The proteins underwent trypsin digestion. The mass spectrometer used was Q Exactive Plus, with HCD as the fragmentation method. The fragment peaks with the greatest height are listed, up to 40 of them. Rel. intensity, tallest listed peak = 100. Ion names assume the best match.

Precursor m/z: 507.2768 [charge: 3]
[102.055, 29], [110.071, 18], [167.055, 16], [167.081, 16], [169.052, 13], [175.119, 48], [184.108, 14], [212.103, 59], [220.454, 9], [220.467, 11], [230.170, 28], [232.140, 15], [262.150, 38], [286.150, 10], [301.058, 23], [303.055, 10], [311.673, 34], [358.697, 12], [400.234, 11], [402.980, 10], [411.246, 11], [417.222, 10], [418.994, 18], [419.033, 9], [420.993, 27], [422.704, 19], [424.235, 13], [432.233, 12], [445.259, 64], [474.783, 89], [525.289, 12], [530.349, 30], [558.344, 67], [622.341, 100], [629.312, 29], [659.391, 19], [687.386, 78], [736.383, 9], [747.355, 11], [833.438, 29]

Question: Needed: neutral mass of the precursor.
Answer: 1518.809 Da, calculated as (m/z − 1.00728) × 3.

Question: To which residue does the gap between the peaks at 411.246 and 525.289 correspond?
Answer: The gap is 114.043, which matches asparagine (N), residue mass 114.043.

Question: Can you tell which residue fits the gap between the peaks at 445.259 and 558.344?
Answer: Spacing 113.085 -> leucine or isoleucine (L/I), residue mass 113.084.

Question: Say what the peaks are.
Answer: 102.055 (immonium E), 110.071 (immonium H), 175.119 (y1+), 184.108 (int PN-CO), 212.103 (int PN), 230.170 (whole tag), 311.673 (y5++), 411.246 (y3+), 417.222 (y7++), 445.259 (b3+), 525.289 (y4+), 530.349 (a4+), 558.344 (b4+), 622.341 (y5+), 659.391 (a5+), 687.386 (b5+), 736.383 (y6+), 833.438 (y7+)

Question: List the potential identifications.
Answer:
1) (tmt)-TGGIEPNPNVHR (confidence 99%)

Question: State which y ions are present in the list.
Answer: y1, y3, y4, y5, y6 and y7.

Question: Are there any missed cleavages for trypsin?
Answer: Missed sites: 0.

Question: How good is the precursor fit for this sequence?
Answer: Since the calculated m/z is 507.2775, the error works out to -1.3 ppm.

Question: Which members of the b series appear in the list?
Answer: b3, b4 and b5.